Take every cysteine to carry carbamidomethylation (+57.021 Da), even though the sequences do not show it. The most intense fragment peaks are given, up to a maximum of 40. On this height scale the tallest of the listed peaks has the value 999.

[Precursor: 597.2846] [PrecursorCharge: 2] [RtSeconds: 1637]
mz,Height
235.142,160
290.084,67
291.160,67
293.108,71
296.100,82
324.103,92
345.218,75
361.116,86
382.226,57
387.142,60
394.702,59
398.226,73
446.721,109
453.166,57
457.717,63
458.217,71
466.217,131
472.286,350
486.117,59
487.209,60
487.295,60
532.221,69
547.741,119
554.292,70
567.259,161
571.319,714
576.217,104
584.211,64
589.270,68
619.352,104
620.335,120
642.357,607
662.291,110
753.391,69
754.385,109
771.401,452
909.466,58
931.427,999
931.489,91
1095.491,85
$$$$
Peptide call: VYCEAPEGIR
Est. probability: 0.99
Alternative assignments: none
Modifications: only the fixed ones
Calculated mass: 1192.5547 Da
Precursor error: -0.0 ppm
Bond coverage: 6 of 9
Matched peaks: {"y8": 931.427, "y5": 571.319, "y6": 642.357, "y7": 771.401, "a2": 235.142, "y8^2": 466.217, "y9^2": 547.741, "y7-NH3": 754.385, "internal-CEA": 361.116, "y3": 345.218, "y5-NH3": 554.292, "y7-H2O": 753.391}

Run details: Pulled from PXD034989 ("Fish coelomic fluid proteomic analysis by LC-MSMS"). Cleaved with trypsin. MS/MS acquired on timsTOF Pro.